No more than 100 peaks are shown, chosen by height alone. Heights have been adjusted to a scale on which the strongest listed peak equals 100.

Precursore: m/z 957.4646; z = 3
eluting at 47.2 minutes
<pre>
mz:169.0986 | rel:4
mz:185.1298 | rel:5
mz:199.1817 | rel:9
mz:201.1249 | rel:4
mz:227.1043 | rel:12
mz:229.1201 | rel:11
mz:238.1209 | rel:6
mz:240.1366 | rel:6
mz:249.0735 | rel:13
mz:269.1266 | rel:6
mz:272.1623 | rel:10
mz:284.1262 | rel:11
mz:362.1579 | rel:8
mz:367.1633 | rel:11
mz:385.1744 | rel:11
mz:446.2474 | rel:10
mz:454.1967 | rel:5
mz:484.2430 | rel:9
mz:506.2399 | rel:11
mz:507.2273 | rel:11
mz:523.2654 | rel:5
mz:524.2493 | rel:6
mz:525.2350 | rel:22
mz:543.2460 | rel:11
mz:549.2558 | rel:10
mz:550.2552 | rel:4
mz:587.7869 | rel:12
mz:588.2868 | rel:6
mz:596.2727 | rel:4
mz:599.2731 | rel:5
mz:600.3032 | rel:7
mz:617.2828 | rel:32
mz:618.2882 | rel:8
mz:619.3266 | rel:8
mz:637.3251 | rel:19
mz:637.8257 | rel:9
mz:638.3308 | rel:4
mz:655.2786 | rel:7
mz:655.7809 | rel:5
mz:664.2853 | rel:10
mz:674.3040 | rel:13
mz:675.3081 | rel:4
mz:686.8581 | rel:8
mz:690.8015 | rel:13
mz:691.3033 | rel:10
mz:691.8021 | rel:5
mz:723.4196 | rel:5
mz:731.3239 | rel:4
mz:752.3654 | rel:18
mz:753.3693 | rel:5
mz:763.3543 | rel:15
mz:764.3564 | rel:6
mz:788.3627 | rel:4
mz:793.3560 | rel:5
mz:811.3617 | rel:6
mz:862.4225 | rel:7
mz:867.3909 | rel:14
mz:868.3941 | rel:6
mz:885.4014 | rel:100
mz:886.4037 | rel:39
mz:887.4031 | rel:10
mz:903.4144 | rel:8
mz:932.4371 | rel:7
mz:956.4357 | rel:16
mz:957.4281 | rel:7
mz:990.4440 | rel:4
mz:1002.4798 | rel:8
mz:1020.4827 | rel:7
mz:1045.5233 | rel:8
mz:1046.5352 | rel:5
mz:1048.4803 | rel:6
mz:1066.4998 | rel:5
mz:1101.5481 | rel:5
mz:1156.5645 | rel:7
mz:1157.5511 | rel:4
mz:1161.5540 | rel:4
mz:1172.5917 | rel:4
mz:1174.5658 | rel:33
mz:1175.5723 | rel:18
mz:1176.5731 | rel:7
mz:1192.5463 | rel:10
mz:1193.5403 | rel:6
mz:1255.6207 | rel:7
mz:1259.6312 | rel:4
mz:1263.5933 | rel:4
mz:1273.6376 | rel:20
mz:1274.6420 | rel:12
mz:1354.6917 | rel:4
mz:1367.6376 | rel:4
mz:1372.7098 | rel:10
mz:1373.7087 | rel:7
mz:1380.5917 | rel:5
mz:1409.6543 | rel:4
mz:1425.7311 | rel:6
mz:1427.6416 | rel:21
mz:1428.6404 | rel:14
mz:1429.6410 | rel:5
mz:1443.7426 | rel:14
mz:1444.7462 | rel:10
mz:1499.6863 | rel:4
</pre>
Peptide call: LASPSGSTSSGLEVVAPEGTSAPGGGPGTLDD, almost certain
Formula: C119H192N32O50
Monoisotopic mass: 2869.3465 Da
Error: +8.9 ppm
Share of listed intensity explained: 57%
Observed mass: 2869.372 Da
Fragment matches: 169.0986 = internal-AP | 185.1298 = b2 | 201.1249 = internal-EV-CO | 227.1043 = internal-PE | 229.1201 = internal-EV | 249.0735 = y2 | 269.1266 = internal-PGGG | 272.1623 = b3 | 284.1262 = internal-PEG | 362.1579 = y3 | 385.1744 = internal-PEGT | 484.2430 = internal-PGTLD | 543.2460 = internal-PEGTSA | 599.2731 = y6-H2O | 600.3032 = b7 | 617.2828 = y6 | 618.2882 = y6 isotope | 674.3040 = y7 | 675.3081 = y7 isotope | 731.3239 = y8 | 867.3909 = y10-H2O | 868.3941 = y10-H2O isotope | 885.4014 = y10 | 886.4037 = y10 isotope | 887.4031 = y10 2nd isotope | 932.4371 = b11 | 1045.5233 = b12 | 1046.5352 = b12 isotope | 1156.5645 = b13-H2O | 1174.5658 = b13 | 1175.5723 = b13 isotope | 1176.5731 = b13 2nd isotope | 1255.6207 = b14-H2O | 1273.6376 = b14 | 1274.6420 = b14 isotope | 1354.6917 = b15-H2O | 1372.7098 = b15 | 1373.7087 = b15 isotope | 1425.7311 = b16-H2O | 1427.6416 = y16 | 1428.6404 = y16 isotope | 1429.6410 = y16 2nd isotope | 1443.7426 = b16 | 1444.7462 = b16 isotope

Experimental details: Sample source (organism): Homo sapiens. Acquired with HCD fragmentation.